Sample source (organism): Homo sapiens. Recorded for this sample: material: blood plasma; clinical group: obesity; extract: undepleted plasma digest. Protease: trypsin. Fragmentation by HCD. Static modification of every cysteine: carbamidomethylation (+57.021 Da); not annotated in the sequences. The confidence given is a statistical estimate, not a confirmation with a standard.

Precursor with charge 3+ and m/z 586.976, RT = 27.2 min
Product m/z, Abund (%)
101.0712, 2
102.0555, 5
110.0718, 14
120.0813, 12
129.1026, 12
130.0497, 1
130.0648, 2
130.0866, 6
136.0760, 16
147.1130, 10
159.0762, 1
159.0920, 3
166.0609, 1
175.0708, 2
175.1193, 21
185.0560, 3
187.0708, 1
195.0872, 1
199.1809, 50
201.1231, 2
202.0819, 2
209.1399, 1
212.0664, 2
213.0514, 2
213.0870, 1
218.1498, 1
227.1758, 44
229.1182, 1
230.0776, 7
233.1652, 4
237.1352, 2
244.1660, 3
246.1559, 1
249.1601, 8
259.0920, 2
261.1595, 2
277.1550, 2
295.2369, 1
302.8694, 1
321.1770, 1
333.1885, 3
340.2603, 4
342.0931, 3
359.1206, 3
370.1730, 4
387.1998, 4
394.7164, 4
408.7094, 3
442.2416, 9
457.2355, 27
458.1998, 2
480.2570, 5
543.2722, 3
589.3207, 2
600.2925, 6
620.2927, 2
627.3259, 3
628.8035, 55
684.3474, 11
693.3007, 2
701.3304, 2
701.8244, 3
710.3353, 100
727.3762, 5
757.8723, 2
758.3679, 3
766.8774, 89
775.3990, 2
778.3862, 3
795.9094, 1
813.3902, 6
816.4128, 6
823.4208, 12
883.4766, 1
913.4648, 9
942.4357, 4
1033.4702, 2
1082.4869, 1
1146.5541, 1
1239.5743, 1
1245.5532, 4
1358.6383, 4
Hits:
1) LLIYGNSN[Deamidated]RPSGVPDR (high, 98%)
Modifications: deamidation on N8 | Order not fixed by the main ion series: S7-N8, P10-V13, P14-D15
Marked peaks: 175.12 [y1], 387.20 [y3], 727.38 [y7], 883.48 [y8], 442.24 [y8++], 543.27 [y10++], 600.29 [y11++], 628.80 [y12++], 710.34 [y13++], 766.88 [y14++], 823.42 [y15++], 227.18 [b2], 340.26 [b3], 370.17 [y3-NH3], 1239.57 [y12-NH3], 620.29 [y12-NH3++], 701.33 [y13-H2O++], 701.82 [y13-NH3++], 757.87 [y14-H2O++], 758.37 [y14-NH3++], 199.18 [a2], 202.08 [int NS], 213.09 [int PD], 249.16 [int IY-CO], 277.16 [int IY], 136.08 [immonium Y]